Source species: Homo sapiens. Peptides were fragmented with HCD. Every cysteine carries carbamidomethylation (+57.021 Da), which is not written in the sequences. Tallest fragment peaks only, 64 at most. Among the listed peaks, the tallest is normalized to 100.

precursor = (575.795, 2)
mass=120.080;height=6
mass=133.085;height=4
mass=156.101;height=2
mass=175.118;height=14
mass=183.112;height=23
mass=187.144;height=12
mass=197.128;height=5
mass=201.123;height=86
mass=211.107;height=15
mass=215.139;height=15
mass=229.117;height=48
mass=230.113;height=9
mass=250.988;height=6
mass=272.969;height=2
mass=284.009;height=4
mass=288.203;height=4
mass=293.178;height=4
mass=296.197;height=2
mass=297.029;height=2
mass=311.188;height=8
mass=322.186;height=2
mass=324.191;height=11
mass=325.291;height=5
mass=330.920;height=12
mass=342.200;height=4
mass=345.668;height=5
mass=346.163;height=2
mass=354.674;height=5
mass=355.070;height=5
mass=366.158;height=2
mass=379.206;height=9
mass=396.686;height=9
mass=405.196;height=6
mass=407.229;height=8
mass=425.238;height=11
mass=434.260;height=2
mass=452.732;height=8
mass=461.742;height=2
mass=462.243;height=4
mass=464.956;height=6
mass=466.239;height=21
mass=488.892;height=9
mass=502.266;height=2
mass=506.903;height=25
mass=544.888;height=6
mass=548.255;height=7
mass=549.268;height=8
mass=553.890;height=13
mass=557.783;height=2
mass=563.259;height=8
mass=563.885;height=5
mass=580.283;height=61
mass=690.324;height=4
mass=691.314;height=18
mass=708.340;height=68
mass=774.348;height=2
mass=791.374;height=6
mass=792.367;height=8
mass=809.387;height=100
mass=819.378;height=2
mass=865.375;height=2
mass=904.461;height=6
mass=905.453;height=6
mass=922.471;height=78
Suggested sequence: EVLTQNSGFR
Confidence: high, 99%
Mods: none
Theoretical neutral mass: 1149.5778 Da
Bonds covered: 8 of 9
Observed mass: 1149.575 Da
Marked peaks: y7 (809.39), a2 (201.12), y8 (922.47), y6 (708.34), y5 (580.28), b2 (229.12), y4 (466.24), y6-NH3 (691.31), LT internal (215.14), b2-H2O (211.11), y1 (175.12), LT-CO internal (187.14), b4-H2O (425.24), b3-H2O (324.19), TQ internal (230.11), y3 (379.21), y7-NH3++ (396.69), y8-H2O++ (452.73), y5-NH3 (563.26), y7-NH3 (792.37), y7++ (405.20), y8-NH3 (905.45), y7-H2O (791.37), y8-H2O (904.46), immonium F (120.08), LT-H2O internal (197.13), y6-H2O++ (345.67), y6++ (354.67), b3 (342.20), y6-H2O (690.32), y8++ (461.74), y6-NH3++ (346.16), y2 (322.19), y9-H2O++ (502.27)